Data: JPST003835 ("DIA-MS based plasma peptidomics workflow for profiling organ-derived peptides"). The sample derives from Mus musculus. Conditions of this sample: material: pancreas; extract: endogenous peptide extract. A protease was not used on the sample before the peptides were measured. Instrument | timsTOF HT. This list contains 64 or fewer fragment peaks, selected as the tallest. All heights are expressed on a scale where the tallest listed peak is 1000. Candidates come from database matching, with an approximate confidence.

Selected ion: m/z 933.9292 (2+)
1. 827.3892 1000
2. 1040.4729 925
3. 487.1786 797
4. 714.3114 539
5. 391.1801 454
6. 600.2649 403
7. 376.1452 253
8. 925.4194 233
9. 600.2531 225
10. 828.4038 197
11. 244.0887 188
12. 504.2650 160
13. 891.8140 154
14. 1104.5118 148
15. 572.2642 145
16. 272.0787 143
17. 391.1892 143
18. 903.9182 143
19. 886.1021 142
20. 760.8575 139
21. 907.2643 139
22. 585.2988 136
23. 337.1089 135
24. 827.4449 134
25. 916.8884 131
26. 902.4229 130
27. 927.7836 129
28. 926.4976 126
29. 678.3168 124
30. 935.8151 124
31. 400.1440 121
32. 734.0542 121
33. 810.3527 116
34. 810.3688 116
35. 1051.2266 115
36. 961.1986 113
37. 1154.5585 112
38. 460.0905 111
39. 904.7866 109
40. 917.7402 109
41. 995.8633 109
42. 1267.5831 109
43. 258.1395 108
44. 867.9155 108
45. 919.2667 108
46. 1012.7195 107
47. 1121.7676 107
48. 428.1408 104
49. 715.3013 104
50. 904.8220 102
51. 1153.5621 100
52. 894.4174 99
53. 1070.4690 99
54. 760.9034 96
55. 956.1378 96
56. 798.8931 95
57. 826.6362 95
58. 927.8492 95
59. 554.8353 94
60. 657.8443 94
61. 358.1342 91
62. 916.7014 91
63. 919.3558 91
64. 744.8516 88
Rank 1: DQDQINIGNAM[Oxidation]FIEKD - strong
Mods: oxidation on M11
Theoretical neutral mass: 1865.8465 Da
Share of listed intensity explained: 47%
Bond coverage: 7 of 15
Stretches of unproven order: D1-Q2, D3-Q4, G8-F12, E14-D16
Explained peaks:
| m/z | ion |
|---|---|
| 244.09 | b2 |
| 391.18 | y3 |
| 487.18 | b4 |
| 504.27 | y4 |
| 572.26 | a5 |
| 600.26 | b5 |
| 714.31 | b6 |
| 810.37 | b7-NH3 |
| 827.39 | b7 |
| 867.92 | y15-NH3++ |
| 925.42 | prec-NH3++ |
| 1040.47 | y9 |
| 1153.56 | y10 |
| 1154.56 | y10 isotope |
| 1267.58 | y11 |